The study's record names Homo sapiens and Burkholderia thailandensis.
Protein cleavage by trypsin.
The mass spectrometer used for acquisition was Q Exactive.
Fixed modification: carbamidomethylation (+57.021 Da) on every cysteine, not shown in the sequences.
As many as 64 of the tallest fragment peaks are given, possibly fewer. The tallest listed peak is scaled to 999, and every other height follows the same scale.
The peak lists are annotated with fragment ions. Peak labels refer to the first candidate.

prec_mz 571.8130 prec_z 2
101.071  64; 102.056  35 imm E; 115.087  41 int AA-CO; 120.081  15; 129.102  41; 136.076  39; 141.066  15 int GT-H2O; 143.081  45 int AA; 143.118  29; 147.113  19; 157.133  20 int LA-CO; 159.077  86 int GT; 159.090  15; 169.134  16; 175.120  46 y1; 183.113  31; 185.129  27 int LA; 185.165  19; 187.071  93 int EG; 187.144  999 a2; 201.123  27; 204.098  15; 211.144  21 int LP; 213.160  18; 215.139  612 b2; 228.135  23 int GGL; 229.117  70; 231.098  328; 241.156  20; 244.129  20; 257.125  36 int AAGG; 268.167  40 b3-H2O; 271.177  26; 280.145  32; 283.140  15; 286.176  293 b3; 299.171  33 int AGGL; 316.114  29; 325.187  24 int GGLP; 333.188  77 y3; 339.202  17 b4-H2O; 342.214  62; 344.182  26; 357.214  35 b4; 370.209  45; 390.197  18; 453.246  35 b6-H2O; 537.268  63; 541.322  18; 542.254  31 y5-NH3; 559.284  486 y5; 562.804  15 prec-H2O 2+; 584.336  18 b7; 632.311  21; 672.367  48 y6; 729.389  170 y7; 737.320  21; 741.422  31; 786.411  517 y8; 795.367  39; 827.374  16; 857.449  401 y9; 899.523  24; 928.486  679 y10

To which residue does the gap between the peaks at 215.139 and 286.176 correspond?
Difference 71.037, in line with alanine (A) (residue mass 71.037).

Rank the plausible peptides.
TLAAGGLPEGTR, 0.99

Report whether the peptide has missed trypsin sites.
No missed sites.

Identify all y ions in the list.
y1, y3, y5, y6, y7, y8, y9 and y10.